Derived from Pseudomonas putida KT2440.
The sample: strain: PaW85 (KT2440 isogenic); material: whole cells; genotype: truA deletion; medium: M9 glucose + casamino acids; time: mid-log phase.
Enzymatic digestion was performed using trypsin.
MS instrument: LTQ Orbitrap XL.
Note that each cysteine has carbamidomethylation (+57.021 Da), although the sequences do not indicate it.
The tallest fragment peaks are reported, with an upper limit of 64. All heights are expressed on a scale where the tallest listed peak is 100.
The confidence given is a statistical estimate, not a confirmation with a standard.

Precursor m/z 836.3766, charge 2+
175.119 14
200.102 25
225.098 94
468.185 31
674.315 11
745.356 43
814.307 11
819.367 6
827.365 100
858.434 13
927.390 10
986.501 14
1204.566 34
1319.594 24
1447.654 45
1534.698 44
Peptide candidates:
- HSQDSMQIANQAGER: high
Matched intensity: 99%
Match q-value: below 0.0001
Organism: Pseudomonas putida
Observed mass: 1670.739 Da
Order not shown by the fragments: S5-M6, N10-E14
Identified fragments: y1 at 175.119, y6 at 674.315, y7 at 745.356, y8 at 858.434, y9 at 986.501, y11 at 1204.566, y12 at 1319.594, y13 at 1447.654, y14 at 1534.698, b2 at 225.098, b4 at 468.185, b7 at 814.307, b8 at 927.390, parent-H2O++ at 827.365, int(QA) at 200.102